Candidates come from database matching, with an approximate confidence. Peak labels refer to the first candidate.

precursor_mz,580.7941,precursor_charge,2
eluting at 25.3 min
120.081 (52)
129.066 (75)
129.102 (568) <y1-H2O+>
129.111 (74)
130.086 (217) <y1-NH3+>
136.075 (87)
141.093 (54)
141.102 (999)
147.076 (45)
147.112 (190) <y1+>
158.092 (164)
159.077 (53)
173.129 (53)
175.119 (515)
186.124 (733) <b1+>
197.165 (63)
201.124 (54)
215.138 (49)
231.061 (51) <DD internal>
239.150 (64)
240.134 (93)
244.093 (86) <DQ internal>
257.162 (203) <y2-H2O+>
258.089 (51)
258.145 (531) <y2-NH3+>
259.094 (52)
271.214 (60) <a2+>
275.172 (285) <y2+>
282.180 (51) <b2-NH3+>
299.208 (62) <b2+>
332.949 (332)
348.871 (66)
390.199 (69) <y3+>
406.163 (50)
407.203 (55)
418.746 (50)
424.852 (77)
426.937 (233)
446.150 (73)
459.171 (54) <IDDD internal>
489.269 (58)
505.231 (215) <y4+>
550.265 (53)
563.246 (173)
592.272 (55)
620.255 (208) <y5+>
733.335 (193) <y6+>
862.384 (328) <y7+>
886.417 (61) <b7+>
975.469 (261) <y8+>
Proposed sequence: [+57.0215]-KLEIDDDQK, fairly high
Modified residues: carbamidomethylation on the N-terminus; Chemical formula: C48H81N13O20; Calculated mass: 1159.5721 Da; Precursor error: +1.3 ppm; Explained intensity: 53%; Bond coverage: 8 of 8; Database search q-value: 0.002; Neutral mass: 1159.574 Da; Residues whose order the peaks leave open: none

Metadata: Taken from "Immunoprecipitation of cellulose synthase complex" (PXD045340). Sample from Arabidopsis thaliana. Recorded for this sample: material: seedlings; genotype: expressing LTi6b-GFP; treatment: control bait LTi6b-GFP; time: 10 days old; extract: GFP-Trap immunoprecipitation, on-bead trypsin digest. The protease used was trypsin. Instrument: Q Exactive; fragmentation: HCD.